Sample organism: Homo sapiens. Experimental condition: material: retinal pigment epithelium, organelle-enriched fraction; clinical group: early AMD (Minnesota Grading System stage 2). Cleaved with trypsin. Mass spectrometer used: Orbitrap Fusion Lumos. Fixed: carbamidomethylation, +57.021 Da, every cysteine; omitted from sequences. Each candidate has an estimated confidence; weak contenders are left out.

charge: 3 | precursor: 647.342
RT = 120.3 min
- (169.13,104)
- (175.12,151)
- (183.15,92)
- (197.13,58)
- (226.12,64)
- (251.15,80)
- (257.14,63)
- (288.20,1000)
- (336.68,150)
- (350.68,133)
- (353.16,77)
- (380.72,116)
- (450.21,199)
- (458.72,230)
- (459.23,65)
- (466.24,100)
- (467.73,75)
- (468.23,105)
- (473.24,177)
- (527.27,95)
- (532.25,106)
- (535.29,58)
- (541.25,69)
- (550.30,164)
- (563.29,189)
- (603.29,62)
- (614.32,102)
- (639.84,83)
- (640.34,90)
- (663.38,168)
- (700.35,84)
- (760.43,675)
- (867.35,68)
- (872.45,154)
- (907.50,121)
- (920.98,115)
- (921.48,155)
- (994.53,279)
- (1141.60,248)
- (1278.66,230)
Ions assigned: a2 = 169.13, y1 = 175.12, b2 = 197.13, internal PGA = 226.12, internal HI = 251.15, y2 = 288.20, internal GASH = 353.16, y6++ = 380.72, internal PGASH = 450.21, internal PLFD = 473.24, y4 = 550.30, internal PGASHI = 563.29, y16+++ = 614.32, y10++ = 639.84, y10++ iso1 = 640.34, y5 = 663.38, y6 = 760.43, y15++ = 872.45, y7 = 907.50, y16++ = 920.98, y16++ iso1 = 921.48, y8 = 994.53, y9 = 1141.60, y10 = 1278.66
Top candidate: VPGASHIHFSFPLFDIR - confident
Mods: none
Theoretical neutral mass: 1939.0105 Da
Backbone bonds with an ion: 11 of 16
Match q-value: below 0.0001
Source protein: Kremen protein 1 (KREMEN1, Q96MU8)
Protein positions: 246-262
Protein's organism: Homo sapiens
Precursor neutral mass: 1939.004 Da
Residues the ladder does not order: G3-I7, F14-D15